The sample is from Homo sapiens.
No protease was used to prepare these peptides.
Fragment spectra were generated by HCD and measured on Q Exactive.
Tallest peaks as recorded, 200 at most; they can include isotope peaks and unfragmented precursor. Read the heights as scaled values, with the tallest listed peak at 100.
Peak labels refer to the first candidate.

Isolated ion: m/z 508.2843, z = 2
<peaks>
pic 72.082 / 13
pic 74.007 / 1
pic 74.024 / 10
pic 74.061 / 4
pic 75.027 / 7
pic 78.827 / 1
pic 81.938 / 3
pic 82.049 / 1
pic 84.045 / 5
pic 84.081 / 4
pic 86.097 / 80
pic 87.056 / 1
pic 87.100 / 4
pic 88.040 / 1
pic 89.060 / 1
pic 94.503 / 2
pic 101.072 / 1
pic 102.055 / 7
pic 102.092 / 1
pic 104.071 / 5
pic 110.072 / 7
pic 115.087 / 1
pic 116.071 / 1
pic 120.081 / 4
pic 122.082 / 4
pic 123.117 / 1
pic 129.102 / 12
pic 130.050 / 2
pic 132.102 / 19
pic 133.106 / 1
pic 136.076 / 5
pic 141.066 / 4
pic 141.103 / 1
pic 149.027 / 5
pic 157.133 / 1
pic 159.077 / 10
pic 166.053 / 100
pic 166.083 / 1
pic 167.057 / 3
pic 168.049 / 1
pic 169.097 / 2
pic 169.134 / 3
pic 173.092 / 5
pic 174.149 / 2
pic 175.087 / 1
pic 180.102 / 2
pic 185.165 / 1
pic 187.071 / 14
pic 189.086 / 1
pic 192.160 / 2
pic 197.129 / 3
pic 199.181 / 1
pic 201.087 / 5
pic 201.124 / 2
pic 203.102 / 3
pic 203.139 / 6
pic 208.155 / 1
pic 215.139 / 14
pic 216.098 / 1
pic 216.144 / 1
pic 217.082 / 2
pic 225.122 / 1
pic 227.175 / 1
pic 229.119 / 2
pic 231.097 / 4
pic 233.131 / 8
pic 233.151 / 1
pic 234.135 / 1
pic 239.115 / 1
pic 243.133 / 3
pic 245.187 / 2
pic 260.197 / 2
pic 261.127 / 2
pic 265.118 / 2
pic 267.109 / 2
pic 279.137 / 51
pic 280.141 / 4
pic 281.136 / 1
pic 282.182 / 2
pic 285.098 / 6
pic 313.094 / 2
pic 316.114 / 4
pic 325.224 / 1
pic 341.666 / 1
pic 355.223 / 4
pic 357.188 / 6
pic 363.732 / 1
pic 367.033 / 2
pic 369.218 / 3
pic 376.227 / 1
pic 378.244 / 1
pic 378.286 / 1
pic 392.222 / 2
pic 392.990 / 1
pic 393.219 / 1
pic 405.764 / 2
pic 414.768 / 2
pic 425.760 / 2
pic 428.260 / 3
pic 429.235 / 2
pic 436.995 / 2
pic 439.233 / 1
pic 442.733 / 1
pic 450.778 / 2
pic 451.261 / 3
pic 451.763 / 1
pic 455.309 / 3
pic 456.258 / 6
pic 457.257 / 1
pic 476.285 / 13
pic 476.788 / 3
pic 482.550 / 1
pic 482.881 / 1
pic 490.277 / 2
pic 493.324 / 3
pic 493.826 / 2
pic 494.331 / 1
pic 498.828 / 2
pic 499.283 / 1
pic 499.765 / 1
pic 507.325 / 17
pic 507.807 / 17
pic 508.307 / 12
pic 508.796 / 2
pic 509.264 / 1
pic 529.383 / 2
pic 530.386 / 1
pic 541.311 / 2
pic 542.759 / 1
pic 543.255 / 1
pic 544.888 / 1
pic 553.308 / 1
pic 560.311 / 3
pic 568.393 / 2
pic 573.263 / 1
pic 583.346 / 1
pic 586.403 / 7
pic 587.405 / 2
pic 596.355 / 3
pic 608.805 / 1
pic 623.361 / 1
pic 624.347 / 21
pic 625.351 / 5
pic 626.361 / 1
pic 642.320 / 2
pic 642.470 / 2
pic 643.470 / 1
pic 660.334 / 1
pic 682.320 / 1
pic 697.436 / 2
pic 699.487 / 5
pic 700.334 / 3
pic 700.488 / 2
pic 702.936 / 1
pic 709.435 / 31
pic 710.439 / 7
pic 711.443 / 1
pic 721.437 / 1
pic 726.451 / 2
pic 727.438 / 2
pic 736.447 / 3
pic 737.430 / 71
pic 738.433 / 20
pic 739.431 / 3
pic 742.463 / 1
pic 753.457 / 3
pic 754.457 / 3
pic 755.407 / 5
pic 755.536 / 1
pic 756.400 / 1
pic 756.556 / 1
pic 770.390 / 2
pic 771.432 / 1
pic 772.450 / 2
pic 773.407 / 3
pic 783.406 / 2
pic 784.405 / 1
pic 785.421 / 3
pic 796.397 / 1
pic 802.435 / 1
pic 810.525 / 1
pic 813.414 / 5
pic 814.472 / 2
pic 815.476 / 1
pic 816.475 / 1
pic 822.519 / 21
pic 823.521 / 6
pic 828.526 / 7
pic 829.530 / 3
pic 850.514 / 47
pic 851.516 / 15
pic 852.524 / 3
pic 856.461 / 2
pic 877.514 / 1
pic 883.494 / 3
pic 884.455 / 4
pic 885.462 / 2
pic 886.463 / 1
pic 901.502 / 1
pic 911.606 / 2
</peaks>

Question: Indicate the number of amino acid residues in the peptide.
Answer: Its length is 9 residues.

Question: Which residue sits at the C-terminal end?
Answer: Methionine, M.

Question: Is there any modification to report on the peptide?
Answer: Yes. Modification entry: oxidation on M9.

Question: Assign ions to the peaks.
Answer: 166.053 [y1 +M[Oxidation]], 279.137 [y2 +L], 392.222 [y3 +I], 560.311 [y5 +PA], 201.087 [b2 +AE], 357.188 [b3 +R], 456.258 [b4 +V], 553.308 [b5 +P], 624.347 [b6 +A], 737.430 [b7 +I], 369.218 [b7++], 850.514 [b8 +L], 425.760 [b8++], 215.139 [y2-CH4SO], 261.127 [y2-H2O], 439.233 [b4-NH3], 173.092 [a2], 428.260 [a4], 596.355 [a6], 709.435 [a7], 822.519 [a8], 476.285 [precursor-CH4SO++], 499.283 [precursor-H2O++], 141.103 [int(PA-CO)], 169.097 [int(PA)], 169.134 [int(VP-CO)], 197.129 [int(VP)], 199.181 [int(IL-CO)], 227.175 [int(IL)], 282.182 [int(PAI)], 72.082 [V immonium], 84.045 [E-H2O immonium], 86.097 [L/I immonium], 102.055 [E immonium], 87.100 [L/I immonium iso1], 167.057 [y1 iso1], 216.144 [y2-CH4SO iso1], 280.141 [y2 iso1], 457.257 [b4 iso1], 476.788 [precursor-CH4SO++ iso1], 625.351 [b6 iso1], 710.439 [a7 iso1], 711.443 [a7 iso2], 738.433 [b7 iso1], 739.431 [b7 iso2], 823.521 [a8 iso1], 851.516 [b8 iso1], 852.524 [b8 iso2]

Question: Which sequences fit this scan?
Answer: AERVPAILM[Oxidation]
Match confidence: confident, 99%

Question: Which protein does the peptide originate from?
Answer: Condensin complex subunit 1 (NCAPD2, Q15021), residues 308 to 316.

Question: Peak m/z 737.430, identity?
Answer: Identity of m/z 737.430: b7 - the first 7 residues (AERVPAI), charge 1+.

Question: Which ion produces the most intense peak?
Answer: m/z 166.053 is assigned as y1, that is, the last residue (M), charge 1+.

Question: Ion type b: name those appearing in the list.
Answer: b2, b3, b4, b5, b6, b7 and b8.